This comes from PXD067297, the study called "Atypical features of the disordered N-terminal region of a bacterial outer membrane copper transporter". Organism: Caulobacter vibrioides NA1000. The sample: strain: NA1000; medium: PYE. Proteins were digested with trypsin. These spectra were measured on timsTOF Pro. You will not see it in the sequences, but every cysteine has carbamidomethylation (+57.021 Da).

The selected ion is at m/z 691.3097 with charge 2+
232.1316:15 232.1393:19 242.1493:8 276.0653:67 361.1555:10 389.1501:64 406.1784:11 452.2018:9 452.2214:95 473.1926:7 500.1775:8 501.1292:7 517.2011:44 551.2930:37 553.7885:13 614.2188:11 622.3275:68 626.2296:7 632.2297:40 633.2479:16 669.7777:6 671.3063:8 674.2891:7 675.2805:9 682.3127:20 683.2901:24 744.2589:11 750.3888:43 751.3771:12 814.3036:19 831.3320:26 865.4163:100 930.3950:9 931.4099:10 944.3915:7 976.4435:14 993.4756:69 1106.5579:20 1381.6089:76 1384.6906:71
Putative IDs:
  CDLQDQAVGYGR | near certain, 99%
Modifications: only the fixed ones | Calculated mass: 1380.6092 Da | Precursor mass error: -3.2 ppm | Explained intensity: 79% | Backbone bonds with an ion: 8 of 11 | Organism: Caulobacter vibrioides | Neutral mass: 1380.605 Da | Specificity: one end was not made by the enzyme
Labelled peaks: 232.1393 is y2 | 452.2214 is y4 | 551.2930 is y5 | 622.3275 is y6 | 750.3888 is y7 | 865.4163 is y8 | 993.4756 is y9 | 1106.5579 is y10 | 553.7885 is y10++ | 276.0653 is b2 | 389.1501 is b3 | 517.2011 is b4 | 632.2297 is b5 | 831.3320 is b7 | 930.3950 is b8 | 976.4435 is y9-NH3 | 500.1775 is b4-NH3 | 614.2188 is b5-H2O | 814.3036 is b7-NH3 | 361.1555 is a3 | 682.3127 is p-H2O++ | 1381.6089 is p | 242.1493 is int. LQ